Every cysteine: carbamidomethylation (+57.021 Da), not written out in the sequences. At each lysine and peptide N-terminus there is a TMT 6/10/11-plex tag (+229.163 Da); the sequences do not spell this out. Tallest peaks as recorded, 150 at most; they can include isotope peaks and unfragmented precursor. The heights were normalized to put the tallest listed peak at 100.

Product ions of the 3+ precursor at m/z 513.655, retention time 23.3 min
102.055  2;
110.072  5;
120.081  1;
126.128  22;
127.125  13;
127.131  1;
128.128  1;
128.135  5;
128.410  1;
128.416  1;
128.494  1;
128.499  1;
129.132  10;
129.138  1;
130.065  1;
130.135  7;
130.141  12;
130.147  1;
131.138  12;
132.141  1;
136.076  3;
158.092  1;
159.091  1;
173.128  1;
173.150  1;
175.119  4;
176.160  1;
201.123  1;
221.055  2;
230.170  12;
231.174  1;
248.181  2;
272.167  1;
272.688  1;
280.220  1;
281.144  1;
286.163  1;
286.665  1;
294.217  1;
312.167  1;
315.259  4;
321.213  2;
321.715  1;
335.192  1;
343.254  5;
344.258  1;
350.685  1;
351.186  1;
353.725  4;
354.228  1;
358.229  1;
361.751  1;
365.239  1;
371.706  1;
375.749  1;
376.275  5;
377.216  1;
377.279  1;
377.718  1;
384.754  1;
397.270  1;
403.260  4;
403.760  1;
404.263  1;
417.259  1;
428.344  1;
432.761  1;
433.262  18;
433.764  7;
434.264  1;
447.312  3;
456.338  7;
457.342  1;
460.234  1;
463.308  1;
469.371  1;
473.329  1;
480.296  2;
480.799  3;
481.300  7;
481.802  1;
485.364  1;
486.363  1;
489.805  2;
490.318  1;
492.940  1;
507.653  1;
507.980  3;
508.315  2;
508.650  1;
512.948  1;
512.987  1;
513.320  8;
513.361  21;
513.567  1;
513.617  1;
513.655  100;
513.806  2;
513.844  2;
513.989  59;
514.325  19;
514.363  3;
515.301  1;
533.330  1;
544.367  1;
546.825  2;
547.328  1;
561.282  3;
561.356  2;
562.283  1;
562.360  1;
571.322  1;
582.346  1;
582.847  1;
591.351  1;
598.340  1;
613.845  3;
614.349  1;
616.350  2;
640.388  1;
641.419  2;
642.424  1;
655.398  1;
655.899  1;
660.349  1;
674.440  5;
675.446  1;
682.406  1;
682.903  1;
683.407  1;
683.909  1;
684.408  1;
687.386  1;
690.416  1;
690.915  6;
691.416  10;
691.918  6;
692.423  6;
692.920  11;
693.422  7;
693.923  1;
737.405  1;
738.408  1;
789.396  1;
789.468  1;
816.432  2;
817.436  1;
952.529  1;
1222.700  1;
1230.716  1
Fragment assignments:
| m/z | ion |
|---|---|
| 376.275 | y1 +K |
| 447.312 | y2 +A |
| 561.356 | y3 +N |
| 674.440 | y4 +L |
| 789.468 | y5 +D |
| 952.529 | y6 +Y |
| 294.217 | b1^2 +K |
| 375.749 | b2^2 +Y |
| 433.262 | b3^2 +D |
| 489.805 | b4^2 +L |
| 546.825 | b5^2 +N |
| 582.346 | b6^2 +A |
| 480.799 | b4-18^2 |
| 507.653 | precursor-18^3 |
| 507.980 | precursor-17^3 |
| 513.655 | precursor^3 |
| 136.076 | imm Y |
| 230.170 | tag ion |
| 126.128 | reporter |
| 127.125 | reporter |
| 127.131 | reporter |
| 128.128 | reporter |
| 128.135 | reporter |
| 129.132 | reporter |
| 129.138 | reporter |
| 130.135 | reporter |
| 130.141 | reporter |
| 130.147 | reporter |
| 131.138 | reporter |
| 132.141 | reporter 13C |
| 231.174 | tag ion 13C |
| 377.279 | y1 13C |
| 433.764 | b3^2 13C |
| 434.264 | b3^2 13C2 |
| 508.315 | precursor-17^3 13C |
| 508.650 | precursor-17^3 13C2 |
| 513.989 | precursor^3 13C |
| 514.325 | precursor^3 13C2 |
| 547.328 | b5^2 13C |
| 562.360 | y3 13C |
| 582.847 | b6^2 13C |
| 675.446 | y4 13C |
Suggested sequence: KYDLNAK
Confidence: 0.99
Mods: only the fixed ones; Formula: C62[13C]12H122N13[15N]3O18; Bonds covered: 6 of 6; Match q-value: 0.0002; Protein match: MBL fold metallo-hydrolase (E8L03_03655, A0ABX6NCK7); Residues: 937-943; Neutral mass: 1537.943 Da; Residues whose order the peaks leave open: none

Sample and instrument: Source organism: Oceanidesulfovibrio marinus. Conditions of this sample: run type: fraction series; strain: CS1; material: cells. Protease for the digest: trypsin. Note that the data were acquired on Q Exactive Plus with HCD fragmentation.